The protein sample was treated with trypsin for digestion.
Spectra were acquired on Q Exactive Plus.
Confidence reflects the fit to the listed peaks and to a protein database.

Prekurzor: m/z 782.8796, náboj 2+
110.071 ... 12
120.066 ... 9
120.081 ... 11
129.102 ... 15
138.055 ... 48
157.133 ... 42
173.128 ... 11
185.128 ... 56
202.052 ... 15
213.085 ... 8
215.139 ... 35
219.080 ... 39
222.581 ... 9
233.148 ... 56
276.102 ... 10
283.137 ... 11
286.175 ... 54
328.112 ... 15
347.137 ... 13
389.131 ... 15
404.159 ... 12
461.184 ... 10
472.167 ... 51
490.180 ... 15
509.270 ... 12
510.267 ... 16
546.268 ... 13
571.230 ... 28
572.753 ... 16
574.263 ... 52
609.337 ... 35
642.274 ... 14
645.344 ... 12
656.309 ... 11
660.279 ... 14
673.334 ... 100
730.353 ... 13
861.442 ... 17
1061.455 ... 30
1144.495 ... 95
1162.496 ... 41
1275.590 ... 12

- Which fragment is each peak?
  y(1) = 120.066 | y(2) = 233.148 | b(2) = 219.080 | b(3) = 347.137 | b(4) = 404.159 | b(5) = 461.184 | b(6) = 574.263 | b(7) = 673.334 | b(8) = 730.353 | b(11) = 1061.455 | b(12) = 1162.496 | y(2)-18 = 215.139 | y(3)-18 = 286.175 | b(3)-64 = 283.137 | b(6)-64 = 510.267 | b(7)-64 = 609.337 | b(7)-17 = 656.309 | b(12)-18 = 1144.495 | a(6) = 546.268 | internal AL-28 = 157.133 | internal AL = 185.128 | internal M[Oxidation]Q = 276.102 | internal GSDE = 389.131

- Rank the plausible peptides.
  1. AM[Oxidation]QGGLVGSDETVALT, probability 0.99

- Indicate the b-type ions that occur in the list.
  b2, b3, b4, b5, b6, b7, b8, b11 and b12.

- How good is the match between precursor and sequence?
  Calculation gives m/z 782.8798, hence an error of -0.2 ppm.